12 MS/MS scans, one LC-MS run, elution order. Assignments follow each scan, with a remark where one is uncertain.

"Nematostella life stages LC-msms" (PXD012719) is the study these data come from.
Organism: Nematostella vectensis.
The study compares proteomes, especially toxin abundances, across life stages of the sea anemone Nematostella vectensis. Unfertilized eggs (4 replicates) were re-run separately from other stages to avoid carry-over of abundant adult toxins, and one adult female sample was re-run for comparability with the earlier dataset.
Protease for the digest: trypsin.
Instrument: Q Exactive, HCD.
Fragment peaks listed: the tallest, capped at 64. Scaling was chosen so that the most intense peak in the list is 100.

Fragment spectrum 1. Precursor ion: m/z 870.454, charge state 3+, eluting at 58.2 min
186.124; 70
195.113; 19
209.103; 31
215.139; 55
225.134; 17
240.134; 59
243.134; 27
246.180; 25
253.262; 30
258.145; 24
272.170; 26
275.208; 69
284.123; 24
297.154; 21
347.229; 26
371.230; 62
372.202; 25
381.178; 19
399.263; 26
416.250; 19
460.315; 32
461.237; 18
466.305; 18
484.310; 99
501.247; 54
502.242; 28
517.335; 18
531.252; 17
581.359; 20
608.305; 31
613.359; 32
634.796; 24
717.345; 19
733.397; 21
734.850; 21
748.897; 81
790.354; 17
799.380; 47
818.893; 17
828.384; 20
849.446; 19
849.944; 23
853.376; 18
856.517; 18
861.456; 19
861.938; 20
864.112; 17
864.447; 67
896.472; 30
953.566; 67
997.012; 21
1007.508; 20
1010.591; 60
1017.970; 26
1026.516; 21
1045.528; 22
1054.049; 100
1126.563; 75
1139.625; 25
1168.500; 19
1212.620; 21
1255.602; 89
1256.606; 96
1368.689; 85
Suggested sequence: GKWEPHTGHHTSLEGPPGEILTVK isolated at M+2
Reliability: 0.99
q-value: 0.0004 | Measured neutral mass: 2608.340 Da (M+2 peak) | Stretches of unproven order: G1-K2, P5-T11, S12-L13, P17-E19, V23-K24
Identified fragments: b2 at 186.12 | y2 at 246.18 | internal-EGP at 284.12 | y3 at 347.23 | y7-18^2+ at 371.23 | b3 at 372.20 | internal-EGPP at 381.18 | y4 at 460.32 | b4 at 501.25 | b11^2+ at 634.80 | b6-18 at 717.35 | b13^2+ at 734.85 | b14^2+ at 799.38 | b15-18^2+ at 818.89 | y16-17^2+ at 849.45 | y16-17^2+ 13C at 849.94 | y8 at 856.52 | parent-17^3+ at 864.11 | parent-17^3+ 13C at 864.45 | y9 at 953.57 | y19-17^2+ at 997.01 | y10 at 1010.59 | b19^2+ at 1017.97 | y20-17^2+ at 1045.53 | y20^2+ at 1054.05 | y11 at 1139.63

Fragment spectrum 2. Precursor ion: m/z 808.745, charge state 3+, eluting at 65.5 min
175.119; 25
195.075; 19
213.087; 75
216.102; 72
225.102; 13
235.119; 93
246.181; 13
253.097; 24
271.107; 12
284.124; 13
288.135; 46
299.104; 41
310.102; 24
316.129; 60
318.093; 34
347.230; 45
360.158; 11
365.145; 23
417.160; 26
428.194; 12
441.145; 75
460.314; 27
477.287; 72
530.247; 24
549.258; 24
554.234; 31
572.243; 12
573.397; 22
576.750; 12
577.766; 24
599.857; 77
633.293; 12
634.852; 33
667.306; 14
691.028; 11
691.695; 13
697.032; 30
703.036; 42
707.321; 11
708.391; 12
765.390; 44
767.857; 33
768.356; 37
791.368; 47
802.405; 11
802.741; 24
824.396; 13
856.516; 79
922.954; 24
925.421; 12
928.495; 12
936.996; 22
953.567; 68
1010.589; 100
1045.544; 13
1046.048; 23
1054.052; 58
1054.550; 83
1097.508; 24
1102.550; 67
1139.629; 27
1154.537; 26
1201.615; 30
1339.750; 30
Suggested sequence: WEPHTGHHTSLEGPPGEILTVK isolated at M+2
Reliability: 0.99
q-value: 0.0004 | Measured neutral mass: 2423.213 Da (M+2 peak) | Stretches of unproven order: W1-E2, P3-H4, T5-T9, S10-L11, P15-E17, V21-K22
Identified fragments: y2 at 246.18 | internal-EGP at 284.12 | a2 at 288.14 | b2 at 316.13 | y3 at 347.23 | y4 at 460.31 | y9^2+ at 477.29 | internal-PHTGH at 530.25 | y5 at 573.40 | b10-18^2+ at 576.75 | b11-18^2+ at 633.29 | internal-PHTGHH at 667.31 | y20^3+ at 703.04 | parent-17^3+ at 802.41 | parent-17^3+ 13C at 802.74 | y8 at 856.52 | b17^2+ at 925.42 | y18^2+ at 937.00 | y9 at 953.57 | y10 at 1010.59 | y20-17^2+ at 1045.54 | y20-17^2+ 13C at 1046.05 | y20^2+ at 1054.05 | y20^2+ 13C at 1054.55 | y11 at 1139.63 | y13 at 1339.75

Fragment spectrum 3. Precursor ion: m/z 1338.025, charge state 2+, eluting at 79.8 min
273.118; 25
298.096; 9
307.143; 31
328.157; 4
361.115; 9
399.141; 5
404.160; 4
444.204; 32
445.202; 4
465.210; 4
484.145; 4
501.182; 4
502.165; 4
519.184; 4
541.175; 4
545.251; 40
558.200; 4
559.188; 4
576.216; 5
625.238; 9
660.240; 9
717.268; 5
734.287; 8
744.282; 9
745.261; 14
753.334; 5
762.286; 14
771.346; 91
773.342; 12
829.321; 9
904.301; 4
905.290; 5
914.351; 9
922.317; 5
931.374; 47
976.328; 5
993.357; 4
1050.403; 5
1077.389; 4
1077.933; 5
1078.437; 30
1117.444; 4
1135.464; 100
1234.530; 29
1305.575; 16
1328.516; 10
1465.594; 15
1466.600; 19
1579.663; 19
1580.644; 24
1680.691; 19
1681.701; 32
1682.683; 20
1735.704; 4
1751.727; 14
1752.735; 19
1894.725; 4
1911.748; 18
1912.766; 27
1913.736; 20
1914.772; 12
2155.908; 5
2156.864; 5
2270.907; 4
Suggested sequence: SANMDGWC(+57.02)ATNC(+57.02)AVGFC(+57.02)PETHC(+57.02)K isolated at M+2
Reliability: 0.99
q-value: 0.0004 | Protein match: GH18 domain-containing protein (NEMVEDRAFT_v1g177213, A7RFM3) | Protein positions: 450-472 | Taxon: Nematostella vectensis | Measured neutral mass: 2674.035 Da (M+2 peak) | Stretches of unproven order: S1-N3, P18-E19, C22-K23
Identified fragments: b3 at 273.12 | internal-HC(+57.02) at 298.10 | y2 at 307.14 | internal-NMD at 361.12 | internal-THC(+57.02) at 399.14 | b4 at 404.16 | y3 at 444.20 | internal-PETH at 465.21 | b5-18 at 501.18 | b5-17 at 502.17 | b5 at 519.18 | y4 at 545.25 | b6-18 at 558.20 | b6-17 at 559.19 | b6 at 576.22 | internal-PETHC(+57.02) at 625.24 | a7 at 734.29 | b7-18 at 744.28 | b7-17 at 745.26 | y6-18 at 753.33 | b7 at 762.29 | y6 at 771.35 | b8-18 at 904.30 | b8-17 at 905.29 | y7-17 at 914.35 | b8 at 922.32 | y7 at 931.37 | b9-17 at 976.33 | b9 at 993.36 | b10-17 at 1077.39 | y18^2+ at 1077.93 | y8 at 1078.44 | y9-18 at 1117.44 | y9 at 1135.46 | y10 at 1234.53 | y11 at 1305.58 | parent-17^2+ at 1328.52 | y12 at 1465.59 | y12 13C at 1466.60 | y13 at 1579.66 | y14 at 1680.69 | y14 13C at 1681.70 | y15 at 1751.73 | y15 13C at 1752.74 | y16-17 at 1894.73 | y16 at 1911.75 | y16 13C at 1912.77

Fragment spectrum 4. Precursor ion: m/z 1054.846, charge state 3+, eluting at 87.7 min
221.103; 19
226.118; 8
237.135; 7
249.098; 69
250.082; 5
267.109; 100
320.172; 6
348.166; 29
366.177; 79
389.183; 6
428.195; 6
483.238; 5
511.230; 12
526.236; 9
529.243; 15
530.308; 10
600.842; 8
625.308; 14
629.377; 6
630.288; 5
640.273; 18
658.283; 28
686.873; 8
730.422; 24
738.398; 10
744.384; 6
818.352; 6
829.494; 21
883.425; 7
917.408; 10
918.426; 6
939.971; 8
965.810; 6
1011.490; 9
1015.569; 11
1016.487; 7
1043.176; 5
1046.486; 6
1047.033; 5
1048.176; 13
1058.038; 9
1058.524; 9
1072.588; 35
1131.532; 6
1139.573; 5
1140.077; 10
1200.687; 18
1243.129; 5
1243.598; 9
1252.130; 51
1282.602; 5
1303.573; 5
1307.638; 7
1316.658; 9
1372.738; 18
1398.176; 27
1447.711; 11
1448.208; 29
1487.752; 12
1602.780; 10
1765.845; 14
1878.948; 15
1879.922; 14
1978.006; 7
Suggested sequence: EHVYEPQYHVIYDDGDKGWVTVNQLR isolated at M+2
Reliability: 0.99
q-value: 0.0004 | Protein match: Tudor domain-containing protein (NEMVEDRAFT_v1g248415, A7T0X8) | Protein positions: 495-520 | Taxon: Nematostella vectensis | Measured neutral mass: 3161.516 Da (M+2 peak) | Stretches of unproven order: E1-H2, P6-Q7, G15-D16, N23-R26
Identified fragments: internal-PQ at 226.12 | internal-HV at 237.14 | b2-18 at 249.10 | b2 at 267.11 | b3-18 at 348.17 | b3 at 366.18 | internal-PQY at 389.18 | b4-18 at 511.23 | b4 at 529.24 | y4 at 530.31 | y10^2+ at 600.84 | internal-PQYHV at 625.31 | y5 at 629.38 | a5 at 630.29 | b5-18 at 640.27 | b5 at 658.28 | y12^2+ at 686.87 | y6 at 730.42 | internal-PQYHVI at 738.40 | y13^2+ at 744.38 | y7 at 829.49 | y15^2+ at 883.43 | y16^2+ at 939.97 | y8 at 1015.57 | parent-18^3+ at 1048.18 | y18^2+ at 1058.04 | y9 at 1072.59 | y19^2+ at 1139.57 | y19^2+ 13C at 1140.08 | y10 at 1200.69 | y21-18^2+ at 1243.13 | y21-17^2+ at 1243.60 | y21^2+ at 1252.13 | b10 at 1282.60 | y22-18^2+ at 1307.64 | y22^2+ at 1316.66 | y12 at 1372.74 | y23^2+ at 1398.18 | y24^2+ at 1447.71 | y24^2+ 13C at 1448.21 | y13 at 1487.75 | y14 at 1602.78 | y15 at 1765.85 | y16 at 1878.95 | y17 at 1978.01

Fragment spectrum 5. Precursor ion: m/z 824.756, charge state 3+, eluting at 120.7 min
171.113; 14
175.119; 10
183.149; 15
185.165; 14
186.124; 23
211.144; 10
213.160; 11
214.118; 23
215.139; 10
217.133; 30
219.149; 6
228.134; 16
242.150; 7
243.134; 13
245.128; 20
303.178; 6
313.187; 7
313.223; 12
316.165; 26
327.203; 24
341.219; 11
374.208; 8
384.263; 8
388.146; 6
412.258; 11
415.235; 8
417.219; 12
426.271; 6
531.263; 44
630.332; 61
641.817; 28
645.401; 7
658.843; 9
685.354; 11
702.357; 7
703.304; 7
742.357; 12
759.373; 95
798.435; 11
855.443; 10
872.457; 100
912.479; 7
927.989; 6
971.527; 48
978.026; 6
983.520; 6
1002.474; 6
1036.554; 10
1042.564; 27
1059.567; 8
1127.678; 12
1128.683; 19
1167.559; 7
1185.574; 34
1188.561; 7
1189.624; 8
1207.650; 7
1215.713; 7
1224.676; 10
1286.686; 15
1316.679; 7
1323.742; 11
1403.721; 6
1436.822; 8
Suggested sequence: AVGLASADLGGASDPFAVIEVNNQR isolated at M+1
Reliability: 0.99
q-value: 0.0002 | Protein match: C2 domain-containing protein (NEMVEDRAFT_v1g91324, A7RS41) | Protein positions: 313-337 | Taxon: Nematostella vectensis | Measured neutral mass: 2471.246 Da (M+1 peak) | Stretches of unproven order: A1-V2, S6-D8, S13-D14
Identified fragments: b2 at 171.11 | y1 at 175.12 | internal-VI-28 at 185.17 | internal-VN-28 at 186.12 | internal-VI at 213.16 | internal-VN at 214.12 | internal-IE-28 at 215.14 | internal-PF-28 at 217.13 | b3 at 228.13 | internal-GLA at 242.15 | internal-IE at 243.13 | internal-PF at 245.13 | y2 at 303.18 | a4 at 313.22 | internal-PFA at 316.17 | b4 at 341.22 | a5 at 384.26 | b5 at 412.26 | internal-PFAV at 415.24 | y3 at 417.22 | y4 at 531.26 | y5 at 630.33 | b8 at 685.35 | y6 at 759.37 | b9 at 798.44 | y7 at 872.46 | b11 at 912.48 | y8 at 971.53 | b12 at 983.52 | y9 at 1042.56 | b14-18 at 1167.56 | b14 at 1185.57 | y10 at 1189.62 | y11 at 1286.69

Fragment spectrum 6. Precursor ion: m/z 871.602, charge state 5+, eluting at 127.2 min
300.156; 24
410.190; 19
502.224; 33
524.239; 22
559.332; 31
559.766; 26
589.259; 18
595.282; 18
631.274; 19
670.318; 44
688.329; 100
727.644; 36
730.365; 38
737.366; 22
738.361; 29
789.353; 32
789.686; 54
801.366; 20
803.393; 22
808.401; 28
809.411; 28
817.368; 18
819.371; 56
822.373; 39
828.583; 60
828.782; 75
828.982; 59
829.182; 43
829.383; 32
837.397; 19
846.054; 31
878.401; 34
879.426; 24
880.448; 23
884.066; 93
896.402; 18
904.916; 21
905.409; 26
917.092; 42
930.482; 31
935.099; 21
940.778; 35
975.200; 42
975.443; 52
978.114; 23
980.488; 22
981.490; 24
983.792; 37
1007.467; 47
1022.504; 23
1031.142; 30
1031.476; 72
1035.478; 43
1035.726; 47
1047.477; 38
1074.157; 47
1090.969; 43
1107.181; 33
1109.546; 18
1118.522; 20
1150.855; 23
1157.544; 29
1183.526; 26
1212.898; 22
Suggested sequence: DVPGSPYSVMVEAAEAVNAVGKPC(+57.02)DC(+57.02)C(+57.02)LPGRFDEDDLRR isolated at M+2
Reliability: 0.65
Also possible: DVPGSPYSVMVEAAEAVN(+0.98)AVGKPC(+57.02)DC(+57.02)C(+57.02)LPGRFDEDDLRR isolated at M+1, 0.20
Protein match: Calponin-homology (CH) domain-containing protein (NEMVEDRAFT_v1g239614, A7RNL3) | Protein positions: 2589-2627 | Taxon: Nematostella vectensis | Measured neutral mass: 4352.974 Da (M+2 peak)
Identified fragments (top candidate): internal-VEA at 300.16 | y8-18^2+ at 524.24 | y4 at 559.33 | internal-PGSPYS at 589.26 | y11^2+ at 688.33 | y17^3+ at 727.64 | y19^3+ at 789.35 | y19^3+ 13C at 789.69 | y6 at 803.39 | y20^3+ at 822.37 | y21^3+ at 846.05 | y22^3+ at 884.07 | y14-17^2+ at 896.40 | y14^2+ at 904.92 | y14^2+ 13C at 905.41 | y23^3+ at 917.09 | y24^3+ at 940.78 | y25^3+ at 983.79 | y26^3+ at 1007.47 | y27^3+ at 1031.14 | y27^3+ 13C at 1031.48 | y8-18 at 1047.48 | y28^3+ at 1074.16 | y17^2+ at 1090.97 | y29^3+ at 1107.18 | y30^3+ at 1150.86 | y19^2+ at 1183.53 | y32^3+ at 1212.90

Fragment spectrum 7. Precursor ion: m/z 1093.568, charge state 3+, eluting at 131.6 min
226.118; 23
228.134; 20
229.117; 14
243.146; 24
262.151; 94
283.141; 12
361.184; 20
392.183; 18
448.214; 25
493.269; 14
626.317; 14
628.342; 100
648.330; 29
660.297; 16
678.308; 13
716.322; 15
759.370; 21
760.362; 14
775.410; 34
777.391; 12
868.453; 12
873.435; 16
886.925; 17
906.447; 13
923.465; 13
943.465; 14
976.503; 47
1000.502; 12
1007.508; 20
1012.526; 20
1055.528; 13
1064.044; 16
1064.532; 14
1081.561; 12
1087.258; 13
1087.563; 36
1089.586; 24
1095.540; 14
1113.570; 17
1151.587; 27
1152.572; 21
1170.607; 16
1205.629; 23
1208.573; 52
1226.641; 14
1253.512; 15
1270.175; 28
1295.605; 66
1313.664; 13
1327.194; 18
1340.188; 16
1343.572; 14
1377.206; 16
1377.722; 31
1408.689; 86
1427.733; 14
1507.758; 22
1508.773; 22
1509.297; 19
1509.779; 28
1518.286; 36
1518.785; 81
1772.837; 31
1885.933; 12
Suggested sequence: KNPNATLEALVQLISEENSHINTLSIADSR isolated at M+1
Reliability: 0.85
Also possible: KNPNATLEALVQ(+0.98)LISEENSHINTLSIADSR, 0.10
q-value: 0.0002 | Protein match: Uncharacterized protein (NEMVEDRAFT_v1g81393, A7RHG4) | Protein positions: 110-139 | Taxon: Nematostella vectensis | Measured neutral mass: 3277.682 Da (M+1 peak) | Stretches of unproven order: K1-N2, P3-A5, L7-E8, A9-L10, Q12-L13, S15-E17, N22-L24, S25-I26, A27-D28, S29-R30
Identified fragments (top candidate): b2-17 at 226.12 | internal-VQ at 228.13 | b2 at 243.15 | y2 at 262.15 | internal-PNA at 283.14 | y4 at 448.21 | b6 at 626.32 | y6 at 648.33 | b8 at 868.45 | y16^2+ at 886.93 | y17^2+ at 943.47 | y9 at 976.50 | y28^3+ at 1012.53 | y19-17^2+ at 1055.53 | y19^2+ at 1064.04 | parent-17^3+ at 1087.56 | y10 at 1089.59 | y20^2+ at 1113.57 | b21^2+ at 1151.59 | y22^2+ at 1205.63 | y11 at 1226.64 | y12 at 1313.66 | y25^2+ at 1377.21 | y13 at 1427.73 | b28^2+ at 1508.77 | y28-18^2+ at 1509.30 | y28-17^2+ at 1509.78 | y28^2+ at 1518.29 | y28^2+ 13C at 1518.79 | y16 at 1772.84 | y17 at 1885.93

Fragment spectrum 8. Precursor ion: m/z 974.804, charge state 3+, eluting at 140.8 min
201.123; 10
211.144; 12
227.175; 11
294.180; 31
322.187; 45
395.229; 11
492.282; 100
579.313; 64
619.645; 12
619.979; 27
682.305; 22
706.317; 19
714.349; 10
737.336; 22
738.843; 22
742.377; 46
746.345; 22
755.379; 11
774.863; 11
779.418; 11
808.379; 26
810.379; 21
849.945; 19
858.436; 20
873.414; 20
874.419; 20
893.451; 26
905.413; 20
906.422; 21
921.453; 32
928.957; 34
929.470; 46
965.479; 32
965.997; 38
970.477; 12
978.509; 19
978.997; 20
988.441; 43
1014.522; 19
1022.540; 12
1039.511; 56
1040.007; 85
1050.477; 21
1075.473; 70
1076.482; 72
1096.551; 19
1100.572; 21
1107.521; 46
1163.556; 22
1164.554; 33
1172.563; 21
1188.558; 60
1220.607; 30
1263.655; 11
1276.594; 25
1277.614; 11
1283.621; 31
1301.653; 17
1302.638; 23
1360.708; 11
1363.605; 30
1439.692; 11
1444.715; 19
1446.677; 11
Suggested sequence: TSSTSLEAQGGSQEIAAILSDMYSPTFK isolated at M+3
Reliability: 0.90
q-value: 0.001 | Protein match: MACPF domain-containing protein (NEMVEDRAFT_v1g196263, A7RF41) | Protein positions: 361-388 | Taxon: Nematostella vectensis | Measured neutral mass: 2921.390 Da (M+3 peak) | Stretches of unproven order: T1-E7, A8-Q9, G10-E14, I15-A17, F27-K28
Identified fragments: y2 at 294.18 | y3 at 395.23 | y4 at 492.28 | y5 at 579.31 | b7 at 706.32 | y6 at 742.38 | y7 at 873.41 | y7 13C at 874.42 | b9 at 905.41 | b9 13C at 906.42 | y18-18^2+ at 970.48 | y8 at 988.44 | y9 at 1075.47 | y9 13C at 1076.48 | y21^2+ at 1107.52 | y22-17^2+ at 1163.56 | y10 at 1188.56 | y11-18 at 1283.62 | y11 at 1301.65 | b14 at 1363.61

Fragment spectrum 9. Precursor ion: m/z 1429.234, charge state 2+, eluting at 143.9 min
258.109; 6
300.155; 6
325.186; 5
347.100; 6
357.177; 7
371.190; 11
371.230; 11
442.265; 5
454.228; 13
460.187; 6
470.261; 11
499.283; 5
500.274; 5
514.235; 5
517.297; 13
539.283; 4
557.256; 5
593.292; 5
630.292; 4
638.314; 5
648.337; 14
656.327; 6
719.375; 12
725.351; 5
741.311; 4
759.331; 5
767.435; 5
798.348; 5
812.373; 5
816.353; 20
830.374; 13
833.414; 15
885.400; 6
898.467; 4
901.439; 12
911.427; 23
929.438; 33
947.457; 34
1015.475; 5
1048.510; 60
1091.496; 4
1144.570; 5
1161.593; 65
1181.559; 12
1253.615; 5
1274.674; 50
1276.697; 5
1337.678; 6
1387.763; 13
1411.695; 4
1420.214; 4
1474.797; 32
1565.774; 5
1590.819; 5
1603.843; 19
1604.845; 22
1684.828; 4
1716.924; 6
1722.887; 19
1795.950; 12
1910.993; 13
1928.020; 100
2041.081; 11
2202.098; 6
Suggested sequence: VAEGLGEC(+57.02)LPNLESIILTNNAMQELK isolated at M+1
Reliability: 0.99
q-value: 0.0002 | Protein match: U2A'/phosphoprotein 32 family A C-terminal domain-containing protein (NEMVEDRAFT_v1g236630, A7RTT8) | Protein positions: 78-103 | Taxon: Nematostella vectensis | Measured neutral mass: 2856.453 Da (M+1 peak) | Stretches of unproven order: V1-E3, G6-E7, P10-N11, Q23-K26
Identified fragments: internal-QE at 258.11 | b3 at 300.16 | internal-LPN at 325.19 | internal-GEC(+57.02) at 347.10 | b4 at 357.18 | internal-QEL at 371.19 | y3-18 at 371.23 | a5 at 442.27 | internal-PNLE at 454.23 | internal-LGEC(+57.02) at 460.19 | b5 at 470.26 | y4-18 at 499.28 | y4-17 at 500.27 | y4 at 517.30 | b7-18 at 638.31 | y5 at 648.34 | b7 at 656.33 | y6 at 719.38 | b8-18 at 798.35 | b8 at 816.35 | y7 at 833.41 | a9 at 901.44 | b9-18 at 911.43 | b9 at 929.44 | y8 at 947.46 | y9 at 1048.51 | y10-17 at 1144.57 | y10 at 1161.59 | b12 at 1253.62 | y11 at 1274.67 | y12 at 1387.76 | parent-17^2+ at 1420.21 | y13 at 1474.80 | y14 at 1603.84 | y14 13C at 1604.85 | y15 at 1716.92 | y17-17 at 1910.99 | y17 at 1928.02 | y18 at 2041.08

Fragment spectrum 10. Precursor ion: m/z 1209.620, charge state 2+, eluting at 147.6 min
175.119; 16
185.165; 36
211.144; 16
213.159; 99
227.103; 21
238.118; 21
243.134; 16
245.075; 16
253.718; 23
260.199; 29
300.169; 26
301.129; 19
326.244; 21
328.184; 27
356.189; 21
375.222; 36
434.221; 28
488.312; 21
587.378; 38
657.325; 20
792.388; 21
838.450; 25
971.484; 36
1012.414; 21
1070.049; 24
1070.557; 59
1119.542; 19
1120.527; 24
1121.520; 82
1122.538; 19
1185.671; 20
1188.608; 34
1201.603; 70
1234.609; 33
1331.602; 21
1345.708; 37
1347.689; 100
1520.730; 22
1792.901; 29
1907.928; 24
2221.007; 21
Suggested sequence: VIIWNTEDVLLEEANMLTGEK isolated at M+1
Reliability: 0.90
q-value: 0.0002 | Protein match: C2 domain-containing protein (NEMVEDRAFT_v1g86315, A7RLZ1) | Protein positions: 1724-1744 | Taxon: Nematostella vectensis | Measured neutral mass: 2417.225 Da (M+1 peak) | Stretches of unproven order: V1-I2, W4-D8, E12-A14, N15-L17, T18-K21
Identified fragments: a2 at 185.17 | b2 at 213.16 | internal-LE at 243.13 | internal-ED at 245.08 | internal-IW at 300.17 | internal-WN at 301.13 | b3 at 326.24 | y4 at 434.22 | y7 at 792.39 | b7-18 at 838.45 | b8 at 971.48 | b9 at 1070.56 | y10 at 1121.52 | y11 at 1234.61 | y12 at 1347.69

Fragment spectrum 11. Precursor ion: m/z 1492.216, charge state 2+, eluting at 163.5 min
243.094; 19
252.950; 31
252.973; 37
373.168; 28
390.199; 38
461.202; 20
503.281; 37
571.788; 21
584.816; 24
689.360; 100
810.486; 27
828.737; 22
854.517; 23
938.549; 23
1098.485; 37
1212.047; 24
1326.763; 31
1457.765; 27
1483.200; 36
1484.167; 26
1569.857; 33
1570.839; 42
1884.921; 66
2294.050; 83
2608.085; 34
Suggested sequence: LRDALQLQQFIQDAEDMYDWLNEK isolated at M+1
Reliability: 0.90
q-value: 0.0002 | Protein match: Spectrin beta chain (NEMVEDRAFT_v1g165235, A7S1C0) | Protein positions: 1251-1274 | Taxon: Nematostella vectensis | Measured neutral mass: 2982.417 Da (M+1 peak) | Stretches of unproven order: L1-L7, Q9-I11, Q12-D13, A14-D16, M17-D19, N22-K24
Identified fragments: y3-17 at 373.17 | y3 at 390.20 | y4 at 503.28 | y5 at 689.36 | b7 at 810.49 | b8 at 938.55 | y8 at 1098.49 | b11 at 1326.76 | parent-17^2+ at 1483.20 | b13 at 1569.86 | b16 at 1884.92 | b19 at 2294.05

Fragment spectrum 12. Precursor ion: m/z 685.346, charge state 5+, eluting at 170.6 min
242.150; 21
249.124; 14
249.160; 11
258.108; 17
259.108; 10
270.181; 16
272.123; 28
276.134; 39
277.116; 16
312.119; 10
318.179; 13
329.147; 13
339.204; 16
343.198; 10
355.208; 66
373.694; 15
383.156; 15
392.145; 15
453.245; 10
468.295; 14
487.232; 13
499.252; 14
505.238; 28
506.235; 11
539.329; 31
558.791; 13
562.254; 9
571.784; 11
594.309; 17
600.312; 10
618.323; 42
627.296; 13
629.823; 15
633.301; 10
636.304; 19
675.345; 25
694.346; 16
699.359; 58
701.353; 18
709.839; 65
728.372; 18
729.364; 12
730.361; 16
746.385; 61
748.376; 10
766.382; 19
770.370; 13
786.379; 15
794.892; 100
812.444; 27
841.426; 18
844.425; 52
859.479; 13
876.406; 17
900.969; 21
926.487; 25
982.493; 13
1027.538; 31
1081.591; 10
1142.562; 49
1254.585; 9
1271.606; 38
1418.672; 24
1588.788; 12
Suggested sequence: FQSAAIGALQEAAEAYLVGLFEDTNLC(+57.02)AIHAK isolated at M+1
Reliability: 0.98
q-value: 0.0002 | Protein match: Histone H3 (NEMVEDRAFT_v1g194445, A7SX94) | Protein positions: 85-116 | Taxon: Nematostella vectensis | Measured neutral mass: 3421.694 Da (M+1 peak) | Stretches of unproven order: F1-Q2, S3-A5, L9-A15, H30-K32
Identified fragments: internal-LQ at 242.15 | internal-FE-28 at 249.12 | internal-QE at 258.11 | b2-17 at 259.11 | internal-LVG at 270.18 | internal-EAA at 272.12 | b2 at 276.13 | internal-FE at 277.12 | internal-GLF at 318.18 | internal-QEA at 329.15 | internal-SAAI at 343.20 | y3 at 355.21 | internal-FED at 392.15 | y4 at 468.30 | b5-18 at 487.23 | b5 at 505.24 | y5 at 539.33 | y10^2+ at 571.78 | b6-18 at 600.31 | b6 at 618.32 | y11-18^2+ at 627.30 | y11^2+ at 636.30 | b7 at 675.35 | y6 at 699.36 | y12^2+ at 709.84 | b8-18 at 728.37 | b8 at 746.39 | y13^2+ at 766.38 | y14-17^2+ at 786.38 | y14^2+ at 794.89 | y7 at 812.44 | y15^2+ at 844.43 | y16^2+ at 900.97 | y8 at 926.49 | y17^2+ at 982.49 | y9 at 1027.54 | y10 at 1142.56 | y11-17 at 1254.59 | y11 at 1271.61 | y12 at 1418.67 | y14 at 1588.79